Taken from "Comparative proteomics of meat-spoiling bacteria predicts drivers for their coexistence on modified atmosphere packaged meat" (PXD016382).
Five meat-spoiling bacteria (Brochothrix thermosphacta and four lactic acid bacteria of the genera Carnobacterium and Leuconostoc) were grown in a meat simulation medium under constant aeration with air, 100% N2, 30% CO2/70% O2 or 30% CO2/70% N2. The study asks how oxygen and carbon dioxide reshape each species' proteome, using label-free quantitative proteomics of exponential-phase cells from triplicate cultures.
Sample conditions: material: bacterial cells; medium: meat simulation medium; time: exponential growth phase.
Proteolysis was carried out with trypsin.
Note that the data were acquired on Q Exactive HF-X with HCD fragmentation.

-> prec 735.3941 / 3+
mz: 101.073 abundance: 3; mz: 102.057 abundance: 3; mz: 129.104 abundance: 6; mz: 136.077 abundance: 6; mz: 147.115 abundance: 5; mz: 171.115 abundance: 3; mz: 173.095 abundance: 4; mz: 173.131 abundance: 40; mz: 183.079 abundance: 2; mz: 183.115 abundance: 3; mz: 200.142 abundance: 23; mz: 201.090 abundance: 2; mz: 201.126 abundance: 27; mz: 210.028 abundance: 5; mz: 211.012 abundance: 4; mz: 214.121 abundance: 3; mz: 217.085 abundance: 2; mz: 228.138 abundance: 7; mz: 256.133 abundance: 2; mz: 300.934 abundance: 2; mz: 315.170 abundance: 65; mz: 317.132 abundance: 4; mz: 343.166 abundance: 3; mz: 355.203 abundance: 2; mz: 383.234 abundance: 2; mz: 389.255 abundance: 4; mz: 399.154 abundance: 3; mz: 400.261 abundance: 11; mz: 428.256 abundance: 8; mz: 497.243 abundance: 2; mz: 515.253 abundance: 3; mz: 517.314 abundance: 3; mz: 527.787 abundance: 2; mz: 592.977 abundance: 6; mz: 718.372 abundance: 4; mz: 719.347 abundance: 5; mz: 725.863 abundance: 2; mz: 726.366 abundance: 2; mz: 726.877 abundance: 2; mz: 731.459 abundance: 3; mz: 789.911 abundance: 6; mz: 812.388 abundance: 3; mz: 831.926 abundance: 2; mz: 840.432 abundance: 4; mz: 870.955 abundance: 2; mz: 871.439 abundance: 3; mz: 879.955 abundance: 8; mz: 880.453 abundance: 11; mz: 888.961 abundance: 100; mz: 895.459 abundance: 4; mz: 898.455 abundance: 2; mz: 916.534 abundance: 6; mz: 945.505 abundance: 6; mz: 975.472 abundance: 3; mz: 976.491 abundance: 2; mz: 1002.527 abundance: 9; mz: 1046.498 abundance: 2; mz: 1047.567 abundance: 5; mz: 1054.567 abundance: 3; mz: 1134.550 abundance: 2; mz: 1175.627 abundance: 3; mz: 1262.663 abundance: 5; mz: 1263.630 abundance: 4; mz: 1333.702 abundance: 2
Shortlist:
* TVNIPTGSTASQMGQTLQNKK: 99%
Formula: C91H158N28O33S
Intensity explained: 81%
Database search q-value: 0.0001
Protein match: Endolytic transglycosylase MltG (C122C_0841, A0A9Q3SYC5)
Position in protein: 77-97
Measured neutral mass: 2203.160 Da
Peak identities:
* 888.961 = y17^2
* 315.170 = b3
* 173.131 = a2
* 201.126 = b2
* 200.142 = int(NI-28)
* 880.453 = y17-17^2
* 400.261 = a4
* 1002.527 = y19^2
* 428.256 = b4
* 879.955 = y17-18^2
* 228.138 = int(NI)
* 789.911 = y15^2
* 916.534 = y8
* 129.104 = y1-18
* 945.505 = y18^2
* 147.115 = y1
* 1262.663 = y11
* 1047.567 = y9
* 840.432 = y16^2
* 173.095 = int(TA)
* 389.255 = y3
* 317.132 = int(QMG)
* 517.314 = y4
* 343.166 = int(PTGS)
* 731.459 = y6
* 214.121 = int(VN)
* 183.115 = b2-18
* 101.073 = immonium Q
* 515.253 = int(PTGSTA)
* 1175.627 = y10
* 831.926 = y16-17^2
* 256.133 = int(PTG)
* 1333.702 = y12